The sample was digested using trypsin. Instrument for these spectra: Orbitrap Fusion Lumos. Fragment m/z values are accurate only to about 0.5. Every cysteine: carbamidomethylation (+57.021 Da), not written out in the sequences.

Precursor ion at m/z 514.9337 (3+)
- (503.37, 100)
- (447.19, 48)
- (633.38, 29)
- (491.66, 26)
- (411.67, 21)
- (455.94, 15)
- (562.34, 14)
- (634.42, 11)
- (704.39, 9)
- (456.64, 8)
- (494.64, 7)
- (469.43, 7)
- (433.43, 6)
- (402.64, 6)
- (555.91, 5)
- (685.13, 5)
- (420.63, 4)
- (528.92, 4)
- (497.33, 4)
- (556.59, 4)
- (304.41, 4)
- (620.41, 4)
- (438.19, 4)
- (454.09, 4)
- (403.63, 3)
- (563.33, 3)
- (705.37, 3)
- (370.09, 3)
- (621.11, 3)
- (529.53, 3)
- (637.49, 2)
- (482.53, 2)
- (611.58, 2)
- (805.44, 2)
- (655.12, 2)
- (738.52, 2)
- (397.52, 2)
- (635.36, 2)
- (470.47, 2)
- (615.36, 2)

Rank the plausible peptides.
RAVAAPATTAAEEER
How sure: 99%
Competing matches: none in contention

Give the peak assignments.
304.41 y2 | 411.67 b9-H2O++ or b9-NH3++ | 433.43 y3 | 455.94 b10++ | 469.43 b5 | 470.47 b5 iso1 | 491.66 b11++ | 555.91 b12++ | 562.34 y4 | 563.33 y4 iso1 | 633.38 y5 | 634.42 y5 iso1 | 637.49 b7 | 704.39 y6 | 705.37 y6 iso1 | 738.52 b8 | 805.44 y7

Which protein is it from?
Large neutral amino acids transporter small subunit 1 (Slc7a5, Q63016), residues 9 to 23.

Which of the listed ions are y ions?
y2, y3, y4, y5, y6 and y7.

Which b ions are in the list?
b5, b7, b8, b10, b11 and b12.

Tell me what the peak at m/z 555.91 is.
m/z 555.91 corresponds to b12++, i.e. the first 12 residues (RAVAAPATTAAE), charge 2+.